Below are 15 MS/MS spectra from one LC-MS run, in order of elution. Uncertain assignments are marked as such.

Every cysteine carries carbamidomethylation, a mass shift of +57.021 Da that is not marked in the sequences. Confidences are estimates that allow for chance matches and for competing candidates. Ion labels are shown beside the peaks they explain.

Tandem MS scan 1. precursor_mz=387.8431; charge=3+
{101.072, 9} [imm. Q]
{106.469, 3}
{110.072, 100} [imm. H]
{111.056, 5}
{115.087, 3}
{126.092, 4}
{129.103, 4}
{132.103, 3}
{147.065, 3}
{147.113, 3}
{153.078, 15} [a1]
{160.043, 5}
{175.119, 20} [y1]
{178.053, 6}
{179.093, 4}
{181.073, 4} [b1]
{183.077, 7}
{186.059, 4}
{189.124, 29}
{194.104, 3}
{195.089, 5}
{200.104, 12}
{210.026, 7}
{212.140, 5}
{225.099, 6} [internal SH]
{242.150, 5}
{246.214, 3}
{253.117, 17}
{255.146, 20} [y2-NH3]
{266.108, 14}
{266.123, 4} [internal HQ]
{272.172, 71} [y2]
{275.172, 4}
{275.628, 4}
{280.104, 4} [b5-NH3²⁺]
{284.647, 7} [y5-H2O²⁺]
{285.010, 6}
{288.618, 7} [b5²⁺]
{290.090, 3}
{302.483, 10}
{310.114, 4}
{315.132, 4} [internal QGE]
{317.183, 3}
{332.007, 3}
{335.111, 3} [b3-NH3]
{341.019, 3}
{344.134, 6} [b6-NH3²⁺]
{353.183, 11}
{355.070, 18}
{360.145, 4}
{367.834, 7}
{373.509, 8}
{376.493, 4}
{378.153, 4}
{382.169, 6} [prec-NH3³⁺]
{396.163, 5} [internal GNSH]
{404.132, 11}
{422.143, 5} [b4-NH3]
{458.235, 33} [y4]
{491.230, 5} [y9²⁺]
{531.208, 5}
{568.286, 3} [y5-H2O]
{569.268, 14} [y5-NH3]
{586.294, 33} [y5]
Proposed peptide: (carb)-HGNSHQGEPR - 0.80; else other - 0.20

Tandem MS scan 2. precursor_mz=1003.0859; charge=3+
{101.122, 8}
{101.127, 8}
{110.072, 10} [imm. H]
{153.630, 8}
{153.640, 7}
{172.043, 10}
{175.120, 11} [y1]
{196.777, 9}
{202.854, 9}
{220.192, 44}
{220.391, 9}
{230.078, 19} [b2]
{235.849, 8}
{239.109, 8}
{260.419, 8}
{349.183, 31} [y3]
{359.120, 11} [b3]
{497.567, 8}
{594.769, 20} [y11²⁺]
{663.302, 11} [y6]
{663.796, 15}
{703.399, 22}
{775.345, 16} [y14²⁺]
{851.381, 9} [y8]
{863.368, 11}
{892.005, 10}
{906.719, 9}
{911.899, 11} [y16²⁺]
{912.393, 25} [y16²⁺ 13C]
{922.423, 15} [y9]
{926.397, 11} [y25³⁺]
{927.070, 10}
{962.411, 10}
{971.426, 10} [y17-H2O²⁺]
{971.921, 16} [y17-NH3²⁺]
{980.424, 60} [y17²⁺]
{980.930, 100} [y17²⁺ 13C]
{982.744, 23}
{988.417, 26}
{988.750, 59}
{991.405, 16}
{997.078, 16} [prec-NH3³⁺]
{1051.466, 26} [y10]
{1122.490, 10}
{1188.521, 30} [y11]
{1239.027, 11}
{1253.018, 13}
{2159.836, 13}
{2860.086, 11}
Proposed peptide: NDEQ(deam)SGDGSRHSWSHHHEASTQADSSR at M+1 - 0.80; else NDEQSGDGSRHSWSHHHEASTQADSSR at M+2 - 0.05
A deamidated peptide is hard to tell from a heavier isotope of the unmodified one.

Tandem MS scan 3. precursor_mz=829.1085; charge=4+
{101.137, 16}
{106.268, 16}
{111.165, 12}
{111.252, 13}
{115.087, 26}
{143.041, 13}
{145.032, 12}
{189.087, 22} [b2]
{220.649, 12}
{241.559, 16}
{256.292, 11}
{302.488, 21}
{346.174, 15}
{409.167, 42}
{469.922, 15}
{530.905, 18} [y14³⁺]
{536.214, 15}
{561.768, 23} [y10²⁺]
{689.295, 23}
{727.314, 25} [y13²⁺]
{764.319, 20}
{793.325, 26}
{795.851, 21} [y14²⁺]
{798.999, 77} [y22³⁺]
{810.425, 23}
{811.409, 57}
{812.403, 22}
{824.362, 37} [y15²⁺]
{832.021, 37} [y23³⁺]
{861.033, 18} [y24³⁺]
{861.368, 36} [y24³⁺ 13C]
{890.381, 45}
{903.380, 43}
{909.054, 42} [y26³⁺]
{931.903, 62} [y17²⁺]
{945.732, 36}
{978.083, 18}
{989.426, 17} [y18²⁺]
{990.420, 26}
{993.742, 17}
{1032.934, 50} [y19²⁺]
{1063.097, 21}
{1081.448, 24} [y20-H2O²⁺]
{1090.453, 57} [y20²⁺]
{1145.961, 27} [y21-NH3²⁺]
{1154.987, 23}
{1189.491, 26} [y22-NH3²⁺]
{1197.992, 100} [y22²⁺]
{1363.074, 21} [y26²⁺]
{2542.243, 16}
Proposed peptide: TSRN(deam)QGSSVSQDSDSQGHSEDSERWSGSASR at M+1 - 0.50; else TSRNQGSSVSQDSDSQGHSEDSERWSGSASR at M+2 - 0.20; else TSRNQ(deam)GSSVSQDSDSQGHSEDSERWSGSASR at M+1 - 0.15
A deamidated peptide is hard to tell from a heavier isotope of the unmodified one.

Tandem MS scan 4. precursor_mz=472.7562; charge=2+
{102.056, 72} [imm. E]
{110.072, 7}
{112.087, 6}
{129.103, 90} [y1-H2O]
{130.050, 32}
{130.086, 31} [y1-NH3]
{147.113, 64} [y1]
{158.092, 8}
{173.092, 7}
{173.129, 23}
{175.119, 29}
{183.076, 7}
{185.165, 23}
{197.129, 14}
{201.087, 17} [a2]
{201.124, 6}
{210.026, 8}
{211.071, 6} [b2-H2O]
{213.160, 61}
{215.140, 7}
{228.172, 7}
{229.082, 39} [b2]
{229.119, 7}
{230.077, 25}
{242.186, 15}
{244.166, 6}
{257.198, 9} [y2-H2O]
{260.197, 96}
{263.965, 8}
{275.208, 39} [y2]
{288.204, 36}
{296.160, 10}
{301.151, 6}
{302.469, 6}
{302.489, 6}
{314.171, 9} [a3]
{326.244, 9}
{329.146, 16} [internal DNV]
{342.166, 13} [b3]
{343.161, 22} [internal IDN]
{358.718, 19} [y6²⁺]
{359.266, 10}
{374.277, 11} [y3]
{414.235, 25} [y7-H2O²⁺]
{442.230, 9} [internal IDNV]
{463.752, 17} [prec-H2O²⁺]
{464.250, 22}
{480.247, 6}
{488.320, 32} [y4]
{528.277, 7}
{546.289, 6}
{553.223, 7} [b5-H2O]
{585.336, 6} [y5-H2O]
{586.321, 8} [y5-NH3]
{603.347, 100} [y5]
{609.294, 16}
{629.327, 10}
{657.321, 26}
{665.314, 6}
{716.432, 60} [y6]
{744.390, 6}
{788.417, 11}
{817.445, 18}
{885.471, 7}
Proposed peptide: (fo)-AEIDNVKK - 0.85; else other - 0.15
Calculated monoisotopic mass: 943.4975 Da

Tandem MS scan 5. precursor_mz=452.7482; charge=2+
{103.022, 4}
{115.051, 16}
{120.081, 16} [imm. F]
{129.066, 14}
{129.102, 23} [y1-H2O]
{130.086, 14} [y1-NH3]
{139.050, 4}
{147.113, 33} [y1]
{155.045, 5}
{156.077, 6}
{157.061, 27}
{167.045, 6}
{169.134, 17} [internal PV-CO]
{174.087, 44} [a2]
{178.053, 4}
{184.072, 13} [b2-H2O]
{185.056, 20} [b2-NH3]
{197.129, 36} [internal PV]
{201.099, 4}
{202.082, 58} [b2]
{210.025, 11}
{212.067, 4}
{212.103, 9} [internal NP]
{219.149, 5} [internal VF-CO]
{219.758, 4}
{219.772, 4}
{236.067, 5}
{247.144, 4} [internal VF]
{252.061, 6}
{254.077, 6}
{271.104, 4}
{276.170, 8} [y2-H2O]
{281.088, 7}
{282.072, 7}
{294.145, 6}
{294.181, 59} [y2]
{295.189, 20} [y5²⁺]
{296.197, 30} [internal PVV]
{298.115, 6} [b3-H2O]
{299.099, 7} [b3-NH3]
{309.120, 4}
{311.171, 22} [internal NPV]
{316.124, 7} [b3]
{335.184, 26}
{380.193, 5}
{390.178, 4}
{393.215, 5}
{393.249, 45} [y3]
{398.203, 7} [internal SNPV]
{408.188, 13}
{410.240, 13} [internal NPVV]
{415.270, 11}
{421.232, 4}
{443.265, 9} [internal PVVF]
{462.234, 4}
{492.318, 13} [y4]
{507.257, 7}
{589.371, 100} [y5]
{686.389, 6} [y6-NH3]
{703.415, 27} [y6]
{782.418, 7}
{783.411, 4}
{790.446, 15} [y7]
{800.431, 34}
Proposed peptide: NSNPVVFK - 0.99
Calculated monoisotopic mass: 903.4814 Da

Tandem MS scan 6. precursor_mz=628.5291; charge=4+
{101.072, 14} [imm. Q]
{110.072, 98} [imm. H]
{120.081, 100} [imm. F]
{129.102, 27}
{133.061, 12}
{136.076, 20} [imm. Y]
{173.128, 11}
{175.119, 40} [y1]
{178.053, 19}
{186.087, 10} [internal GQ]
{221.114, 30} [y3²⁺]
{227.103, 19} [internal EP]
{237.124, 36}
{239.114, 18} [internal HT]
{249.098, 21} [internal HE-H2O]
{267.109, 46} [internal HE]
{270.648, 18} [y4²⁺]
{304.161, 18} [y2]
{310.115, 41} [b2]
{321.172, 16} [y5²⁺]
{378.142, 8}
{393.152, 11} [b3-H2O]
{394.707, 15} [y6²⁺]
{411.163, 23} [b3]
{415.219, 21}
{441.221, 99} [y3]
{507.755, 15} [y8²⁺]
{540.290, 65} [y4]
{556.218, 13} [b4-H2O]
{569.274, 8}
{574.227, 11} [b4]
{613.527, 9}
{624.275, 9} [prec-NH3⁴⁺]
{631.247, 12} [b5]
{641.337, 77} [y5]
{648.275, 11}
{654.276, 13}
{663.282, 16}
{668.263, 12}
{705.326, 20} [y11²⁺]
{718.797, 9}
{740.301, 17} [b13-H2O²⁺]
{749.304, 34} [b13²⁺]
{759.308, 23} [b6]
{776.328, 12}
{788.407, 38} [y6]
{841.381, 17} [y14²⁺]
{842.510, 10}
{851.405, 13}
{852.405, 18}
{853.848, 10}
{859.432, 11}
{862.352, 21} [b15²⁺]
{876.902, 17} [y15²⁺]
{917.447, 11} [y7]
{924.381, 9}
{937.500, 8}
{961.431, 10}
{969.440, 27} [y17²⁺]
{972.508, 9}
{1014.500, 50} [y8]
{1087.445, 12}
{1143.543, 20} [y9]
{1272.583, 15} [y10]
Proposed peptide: (carb)-EHTYGQAGSQHEEPEFTVHER - 0.85; else other - 0.15
Calculated monoisotopic mass: 2510.0847 Da

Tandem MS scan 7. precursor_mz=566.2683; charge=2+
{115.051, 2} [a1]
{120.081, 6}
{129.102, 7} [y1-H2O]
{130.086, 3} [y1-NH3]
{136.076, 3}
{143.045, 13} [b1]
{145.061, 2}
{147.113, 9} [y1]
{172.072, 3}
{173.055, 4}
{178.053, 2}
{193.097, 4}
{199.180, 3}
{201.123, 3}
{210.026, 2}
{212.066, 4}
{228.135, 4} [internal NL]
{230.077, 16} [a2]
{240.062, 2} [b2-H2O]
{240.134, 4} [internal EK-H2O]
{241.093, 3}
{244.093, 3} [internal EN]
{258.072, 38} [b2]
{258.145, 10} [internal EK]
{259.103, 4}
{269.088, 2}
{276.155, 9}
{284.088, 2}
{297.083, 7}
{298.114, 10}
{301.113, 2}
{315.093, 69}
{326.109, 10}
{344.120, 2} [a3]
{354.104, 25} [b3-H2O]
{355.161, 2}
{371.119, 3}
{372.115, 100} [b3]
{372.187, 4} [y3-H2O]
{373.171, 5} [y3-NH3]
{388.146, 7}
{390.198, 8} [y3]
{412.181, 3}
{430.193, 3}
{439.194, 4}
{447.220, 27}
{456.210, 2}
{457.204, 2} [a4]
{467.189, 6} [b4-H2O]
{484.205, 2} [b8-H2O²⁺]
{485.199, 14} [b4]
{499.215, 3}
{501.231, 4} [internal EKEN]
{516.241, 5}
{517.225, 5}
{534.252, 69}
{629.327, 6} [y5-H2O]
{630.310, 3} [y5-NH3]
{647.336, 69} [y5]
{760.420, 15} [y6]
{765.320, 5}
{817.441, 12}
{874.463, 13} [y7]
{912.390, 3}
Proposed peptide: (fo)-NDNLEKENK - 0.70; else (fo)-NDNLEKNEK - 0.15
These differ by one swap of neighbours.

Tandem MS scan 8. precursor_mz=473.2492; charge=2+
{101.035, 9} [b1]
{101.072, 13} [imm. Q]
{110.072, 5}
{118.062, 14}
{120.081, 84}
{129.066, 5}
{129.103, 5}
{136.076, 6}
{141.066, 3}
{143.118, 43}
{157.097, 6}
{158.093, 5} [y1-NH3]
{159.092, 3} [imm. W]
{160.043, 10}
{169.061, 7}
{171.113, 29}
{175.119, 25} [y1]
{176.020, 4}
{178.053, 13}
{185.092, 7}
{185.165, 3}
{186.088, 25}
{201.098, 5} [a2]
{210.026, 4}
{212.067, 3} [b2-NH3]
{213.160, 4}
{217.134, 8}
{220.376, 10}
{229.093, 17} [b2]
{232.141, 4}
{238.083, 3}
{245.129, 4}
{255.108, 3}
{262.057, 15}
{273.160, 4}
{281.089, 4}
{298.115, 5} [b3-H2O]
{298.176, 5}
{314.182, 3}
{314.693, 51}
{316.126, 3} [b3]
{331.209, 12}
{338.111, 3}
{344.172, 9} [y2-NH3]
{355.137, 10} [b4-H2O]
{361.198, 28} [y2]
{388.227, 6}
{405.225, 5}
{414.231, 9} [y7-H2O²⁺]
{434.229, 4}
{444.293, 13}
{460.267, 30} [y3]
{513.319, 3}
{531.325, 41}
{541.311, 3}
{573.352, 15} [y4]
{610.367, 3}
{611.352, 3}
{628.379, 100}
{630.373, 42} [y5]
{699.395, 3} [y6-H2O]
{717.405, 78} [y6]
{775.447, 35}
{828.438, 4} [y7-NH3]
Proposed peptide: (carb)-GQSGLVWR - 0.90
Calculated monoisotopic mass: 944.4828 Da

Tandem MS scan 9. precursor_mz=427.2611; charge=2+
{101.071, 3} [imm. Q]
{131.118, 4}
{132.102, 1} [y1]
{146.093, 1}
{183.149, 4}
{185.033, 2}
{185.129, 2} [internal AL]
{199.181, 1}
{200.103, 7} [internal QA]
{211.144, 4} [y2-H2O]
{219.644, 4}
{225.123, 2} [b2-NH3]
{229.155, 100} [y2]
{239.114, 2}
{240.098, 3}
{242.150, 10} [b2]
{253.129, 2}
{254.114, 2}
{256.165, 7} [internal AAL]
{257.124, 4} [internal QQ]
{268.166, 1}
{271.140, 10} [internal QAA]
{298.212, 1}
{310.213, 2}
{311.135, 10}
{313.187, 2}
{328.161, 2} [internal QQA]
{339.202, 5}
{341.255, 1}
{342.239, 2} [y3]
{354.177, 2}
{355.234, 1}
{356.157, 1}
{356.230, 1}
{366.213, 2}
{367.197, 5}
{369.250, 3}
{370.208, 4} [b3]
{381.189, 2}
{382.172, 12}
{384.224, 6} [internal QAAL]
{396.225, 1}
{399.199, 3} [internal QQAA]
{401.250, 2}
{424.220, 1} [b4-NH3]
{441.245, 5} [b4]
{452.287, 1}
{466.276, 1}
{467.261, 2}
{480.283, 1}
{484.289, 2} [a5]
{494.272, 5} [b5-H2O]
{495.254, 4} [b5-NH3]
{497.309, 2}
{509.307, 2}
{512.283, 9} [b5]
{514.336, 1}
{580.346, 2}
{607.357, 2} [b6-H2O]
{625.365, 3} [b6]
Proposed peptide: LQQAALPL - 0.50; else LQQAAIPL - 0.50
Mass alone cannot separate the I and L versions.

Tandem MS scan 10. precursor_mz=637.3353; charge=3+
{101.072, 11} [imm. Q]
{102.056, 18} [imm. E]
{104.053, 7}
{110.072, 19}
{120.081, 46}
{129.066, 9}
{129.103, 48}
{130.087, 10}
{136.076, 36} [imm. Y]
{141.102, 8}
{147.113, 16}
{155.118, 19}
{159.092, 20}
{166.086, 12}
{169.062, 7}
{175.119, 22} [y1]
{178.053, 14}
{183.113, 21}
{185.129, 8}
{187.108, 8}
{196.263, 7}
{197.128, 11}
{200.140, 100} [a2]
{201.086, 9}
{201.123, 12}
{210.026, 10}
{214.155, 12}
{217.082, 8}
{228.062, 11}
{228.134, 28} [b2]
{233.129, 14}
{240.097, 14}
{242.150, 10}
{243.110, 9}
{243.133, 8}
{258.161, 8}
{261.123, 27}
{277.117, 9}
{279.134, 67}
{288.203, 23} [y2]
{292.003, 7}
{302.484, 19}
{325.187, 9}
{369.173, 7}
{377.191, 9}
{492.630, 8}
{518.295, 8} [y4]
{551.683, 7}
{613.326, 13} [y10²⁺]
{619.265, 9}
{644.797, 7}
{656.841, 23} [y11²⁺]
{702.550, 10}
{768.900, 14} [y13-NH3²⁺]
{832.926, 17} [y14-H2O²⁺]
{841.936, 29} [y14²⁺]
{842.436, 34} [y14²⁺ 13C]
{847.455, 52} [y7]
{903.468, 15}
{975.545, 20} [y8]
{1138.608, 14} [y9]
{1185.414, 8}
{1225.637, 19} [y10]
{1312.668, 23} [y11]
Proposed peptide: NIEQISSYKSEITELR - 0.99
Calculated monoisotopic mass: 1908.9793 Da

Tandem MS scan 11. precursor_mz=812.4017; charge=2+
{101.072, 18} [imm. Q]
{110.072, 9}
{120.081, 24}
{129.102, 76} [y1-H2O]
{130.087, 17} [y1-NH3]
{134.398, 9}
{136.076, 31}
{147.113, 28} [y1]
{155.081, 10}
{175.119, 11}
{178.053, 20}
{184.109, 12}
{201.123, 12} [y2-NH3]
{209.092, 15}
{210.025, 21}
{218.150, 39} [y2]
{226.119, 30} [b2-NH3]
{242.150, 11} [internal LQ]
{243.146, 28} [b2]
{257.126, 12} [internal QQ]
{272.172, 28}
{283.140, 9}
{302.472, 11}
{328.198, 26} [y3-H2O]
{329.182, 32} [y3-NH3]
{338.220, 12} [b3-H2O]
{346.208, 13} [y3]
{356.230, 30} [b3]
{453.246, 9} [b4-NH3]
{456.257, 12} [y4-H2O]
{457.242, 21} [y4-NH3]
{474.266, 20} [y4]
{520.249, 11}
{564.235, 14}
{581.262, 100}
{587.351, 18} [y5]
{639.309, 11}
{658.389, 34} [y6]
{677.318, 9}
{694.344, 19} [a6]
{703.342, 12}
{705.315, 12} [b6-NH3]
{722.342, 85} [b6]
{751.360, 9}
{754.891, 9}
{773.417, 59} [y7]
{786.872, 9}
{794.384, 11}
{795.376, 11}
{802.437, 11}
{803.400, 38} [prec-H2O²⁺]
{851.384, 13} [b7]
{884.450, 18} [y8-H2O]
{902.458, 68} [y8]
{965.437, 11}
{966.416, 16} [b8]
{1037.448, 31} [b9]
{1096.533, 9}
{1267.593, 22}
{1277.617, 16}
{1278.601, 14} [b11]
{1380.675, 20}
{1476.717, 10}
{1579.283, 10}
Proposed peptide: NKLNDLEDALQQAK + an aluminium ion in place of three protons (+23.958 Da) (site open) - 0.90

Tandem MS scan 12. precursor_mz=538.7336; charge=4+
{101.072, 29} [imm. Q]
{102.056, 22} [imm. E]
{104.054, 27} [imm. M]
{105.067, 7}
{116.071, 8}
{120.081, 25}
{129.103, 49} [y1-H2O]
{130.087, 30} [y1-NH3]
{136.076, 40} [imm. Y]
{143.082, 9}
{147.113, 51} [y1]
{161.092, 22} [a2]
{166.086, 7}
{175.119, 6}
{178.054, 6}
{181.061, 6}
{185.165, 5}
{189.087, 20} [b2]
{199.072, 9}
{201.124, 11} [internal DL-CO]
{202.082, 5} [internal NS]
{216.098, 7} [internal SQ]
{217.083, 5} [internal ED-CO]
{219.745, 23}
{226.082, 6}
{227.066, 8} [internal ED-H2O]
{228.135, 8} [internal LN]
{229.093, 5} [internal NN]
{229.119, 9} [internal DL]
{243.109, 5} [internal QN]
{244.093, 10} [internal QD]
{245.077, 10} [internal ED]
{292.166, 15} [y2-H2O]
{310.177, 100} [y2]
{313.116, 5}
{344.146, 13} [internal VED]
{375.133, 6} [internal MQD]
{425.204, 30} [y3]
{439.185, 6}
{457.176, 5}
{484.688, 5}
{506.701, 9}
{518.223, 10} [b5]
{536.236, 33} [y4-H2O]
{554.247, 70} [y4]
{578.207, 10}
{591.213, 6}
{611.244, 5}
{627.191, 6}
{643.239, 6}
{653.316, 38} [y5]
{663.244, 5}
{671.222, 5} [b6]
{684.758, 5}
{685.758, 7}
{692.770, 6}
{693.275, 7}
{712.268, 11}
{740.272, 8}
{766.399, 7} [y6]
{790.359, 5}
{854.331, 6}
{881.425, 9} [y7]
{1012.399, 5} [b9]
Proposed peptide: TSQNSELNNMQDLVEDYK with an aluminium ion in place of three protons (+23.958 Da); the site is not settled - 0.90

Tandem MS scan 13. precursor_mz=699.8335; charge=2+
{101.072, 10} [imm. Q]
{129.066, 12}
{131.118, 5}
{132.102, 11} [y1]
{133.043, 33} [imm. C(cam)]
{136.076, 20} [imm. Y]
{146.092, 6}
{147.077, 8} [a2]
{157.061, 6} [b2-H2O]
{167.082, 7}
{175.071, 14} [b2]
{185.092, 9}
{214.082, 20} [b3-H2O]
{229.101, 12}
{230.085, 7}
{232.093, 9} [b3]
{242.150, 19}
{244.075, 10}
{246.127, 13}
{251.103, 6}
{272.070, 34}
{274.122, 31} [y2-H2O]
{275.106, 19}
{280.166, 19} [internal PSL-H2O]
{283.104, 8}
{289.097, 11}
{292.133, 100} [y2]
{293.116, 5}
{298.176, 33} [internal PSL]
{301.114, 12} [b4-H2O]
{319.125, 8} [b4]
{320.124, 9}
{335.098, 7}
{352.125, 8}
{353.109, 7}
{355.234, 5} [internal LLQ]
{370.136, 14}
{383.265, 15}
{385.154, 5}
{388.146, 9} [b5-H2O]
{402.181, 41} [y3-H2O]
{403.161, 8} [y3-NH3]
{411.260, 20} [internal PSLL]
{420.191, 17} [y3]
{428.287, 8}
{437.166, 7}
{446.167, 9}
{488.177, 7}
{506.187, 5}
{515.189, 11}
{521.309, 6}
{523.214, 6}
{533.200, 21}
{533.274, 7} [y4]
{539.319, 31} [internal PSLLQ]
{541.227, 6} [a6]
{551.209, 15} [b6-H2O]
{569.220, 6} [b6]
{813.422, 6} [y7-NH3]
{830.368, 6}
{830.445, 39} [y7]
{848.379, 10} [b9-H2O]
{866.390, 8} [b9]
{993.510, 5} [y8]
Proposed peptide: SSGSSYPSLLQCL - 0.99
Calculated monoisotopic mass: 1397.6497 Da

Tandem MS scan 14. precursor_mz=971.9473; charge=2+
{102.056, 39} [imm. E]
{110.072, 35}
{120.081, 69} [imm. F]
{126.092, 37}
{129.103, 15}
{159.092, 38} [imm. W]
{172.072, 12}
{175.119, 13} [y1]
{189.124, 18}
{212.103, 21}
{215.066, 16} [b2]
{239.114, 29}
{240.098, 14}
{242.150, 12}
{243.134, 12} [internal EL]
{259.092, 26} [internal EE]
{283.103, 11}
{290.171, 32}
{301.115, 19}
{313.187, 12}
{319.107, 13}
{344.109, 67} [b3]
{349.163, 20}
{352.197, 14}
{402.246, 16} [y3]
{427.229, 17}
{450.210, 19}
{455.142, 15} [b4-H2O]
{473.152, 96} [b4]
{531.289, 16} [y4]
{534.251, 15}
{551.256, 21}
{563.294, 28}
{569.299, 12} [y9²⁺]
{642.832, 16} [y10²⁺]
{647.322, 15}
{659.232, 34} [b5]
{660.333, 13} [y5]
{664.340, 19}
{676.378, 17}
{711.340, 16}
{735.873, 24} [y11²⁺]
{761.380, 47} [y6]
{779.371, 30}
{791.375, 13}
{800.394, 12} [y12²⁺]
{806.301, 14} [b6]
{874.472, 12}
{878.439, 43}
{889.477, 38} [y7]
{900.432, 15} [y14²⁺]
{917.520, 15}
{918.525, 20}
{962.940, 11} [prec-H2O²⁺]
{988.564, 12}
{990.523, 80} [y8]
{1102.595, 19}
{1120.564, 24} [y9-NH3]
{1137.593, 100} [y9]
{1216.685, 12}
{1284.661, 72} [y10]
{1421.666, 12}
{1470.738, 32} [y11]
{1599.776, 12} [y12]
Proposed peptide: (fo)-DAEEWFFTKTEELNR - 0.90
Calculated monoisotopic mass: 1941.8745 Da

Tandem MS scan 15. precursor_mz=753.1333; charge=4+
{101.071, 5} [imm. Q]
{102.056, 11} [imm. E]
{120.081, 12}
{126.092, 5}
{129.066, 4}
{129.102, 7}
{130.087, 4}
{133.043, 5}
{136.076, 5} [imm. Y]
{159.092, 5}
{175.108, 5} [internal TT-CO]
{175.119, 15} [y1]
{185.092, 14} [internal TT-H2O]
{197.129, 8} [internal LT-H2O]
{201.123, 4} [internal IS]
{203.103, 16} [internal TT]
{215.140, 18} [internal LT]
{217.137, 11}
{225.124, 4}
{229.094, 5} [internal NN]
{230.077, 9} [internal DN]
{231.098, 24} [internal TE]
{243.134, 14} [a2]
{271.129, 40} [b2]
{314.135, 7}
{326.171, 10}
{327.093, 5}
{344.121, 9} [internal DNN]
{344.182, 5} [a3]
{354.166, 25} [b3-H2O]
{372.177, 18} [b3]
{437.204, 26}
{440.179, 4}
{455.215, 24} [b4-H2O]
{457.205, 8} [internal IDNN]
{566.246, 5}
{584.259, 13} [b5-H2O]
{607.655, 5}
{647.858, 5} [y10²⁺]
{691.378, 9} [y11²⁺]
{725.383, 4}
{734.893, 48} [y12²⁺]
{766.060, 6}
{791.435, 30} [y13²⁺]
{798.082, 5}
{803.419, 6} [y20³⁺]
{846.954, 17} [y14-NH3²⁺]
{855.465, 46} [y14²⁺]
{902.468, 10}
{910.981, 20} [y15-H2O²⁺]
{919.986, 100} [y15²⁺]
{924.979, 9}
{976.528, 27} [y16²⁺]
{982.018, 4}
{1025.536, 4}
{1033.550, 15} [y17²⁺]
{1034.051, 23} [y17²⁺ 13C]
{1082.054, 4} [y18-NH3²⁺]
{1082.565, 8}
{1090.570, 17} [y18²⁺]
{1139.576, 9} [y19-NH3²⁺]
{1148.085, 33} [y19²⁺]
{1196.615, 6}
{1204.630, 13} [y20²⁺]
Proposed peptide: (fo)-ELTTEIDNNIEQISSYKSEITELRR - 0.65; else ELTT(fo)EIDNNIEQISSYKSEITELRR - 0.10; else ELT(fo)TEIDNNIEQISSYKSEITELRR - 0.10
The peaks do not settle the modification site.

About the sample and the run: The sample analysed here came from Homo sapiens. Recorded for this sample: material: skin epidermis. The digesting enzyme was trypsin. Mass spectrometer: Q Exactive. Fragmentation method: HCD.